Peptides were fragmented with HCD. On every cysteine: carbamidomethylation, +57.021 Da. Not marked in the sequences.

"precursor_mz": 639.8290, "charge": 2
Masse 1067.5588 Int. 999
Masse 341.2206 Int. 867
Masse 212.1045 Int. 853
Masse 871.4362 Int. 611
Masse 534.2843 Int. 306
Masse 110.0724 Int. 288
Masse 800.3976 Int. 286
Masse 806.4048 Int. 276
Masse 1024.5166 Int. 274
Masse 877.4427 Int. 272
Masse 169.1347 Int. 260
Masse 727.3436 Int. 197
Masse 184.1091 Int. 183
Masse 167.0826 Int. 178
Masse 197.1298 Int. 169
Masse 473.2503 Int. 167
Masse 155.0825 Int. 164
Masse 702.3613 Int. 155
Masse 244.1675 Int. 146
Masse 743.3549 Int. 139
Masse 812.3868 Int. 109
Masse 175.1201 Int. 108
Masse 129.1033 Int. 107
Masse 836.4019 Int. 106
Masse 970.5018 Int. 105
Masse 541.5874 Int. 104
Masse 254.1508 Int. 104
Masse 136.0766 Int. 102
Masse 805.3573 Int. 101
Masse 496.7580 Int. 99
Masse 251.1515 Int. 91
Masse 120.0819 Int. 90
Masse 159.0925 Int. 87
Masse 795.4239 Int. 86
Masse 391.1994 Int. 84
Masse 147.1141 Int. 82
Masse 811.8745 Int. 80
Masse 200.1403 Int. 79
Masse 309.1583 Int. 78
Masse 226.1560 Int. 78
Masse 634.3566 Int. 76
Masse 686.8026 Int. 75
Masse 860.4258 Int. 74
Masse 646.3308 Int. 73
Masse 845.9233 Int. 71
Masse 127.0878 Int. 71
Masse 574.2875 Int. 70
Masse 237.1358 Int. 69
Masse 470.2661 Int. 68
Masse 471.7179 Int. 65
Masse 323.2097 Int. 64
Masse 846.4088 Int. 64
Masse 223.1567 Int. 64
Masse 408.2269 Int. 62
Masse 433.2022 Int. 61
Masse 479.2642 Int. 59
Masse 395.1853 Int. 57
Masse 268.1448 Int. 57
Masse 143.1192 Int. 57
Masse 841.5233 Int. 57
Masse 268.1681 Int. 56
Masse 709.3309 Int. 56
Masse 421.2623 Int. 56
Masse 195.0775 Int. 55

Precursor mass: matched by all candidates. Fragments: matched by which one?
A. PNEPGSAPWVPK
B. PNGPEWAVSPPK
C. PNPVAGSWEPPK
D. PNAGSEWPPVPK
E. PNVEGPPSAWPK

C, PNPVAGSWEPPK. Ion types: b and y; matched: 5 for A, 6 for B, 13 for C, 5 for D and 5 for E.

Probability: 0.99
Fragment annotation: 129.1033: y1-H2O+ | 147.1141: y1+ | 159.0925: immonium W | 169.1347: int(PV-CO) | 184.1091: a2+ | 195.0775: b2-NH3+ | 197.1298: int(PV) | 212.1045: b2+ | 226.1560: y2-H2O+ | 244.1675: y2+ | 268.1681: int(PVA) | 309.1583: b3+ | 323.2097: y3-H2O+ | 341.2206: y3+ | 391.1994: b4-NH3+ | 408.2269: b4+ | 470.2661: y4+ | 479.2642: b5+ | 534.2843: y10++ | 800.3976: y7+ | 871.4362: y8+ | 970.5018: y9+ | 1067.5588: y10+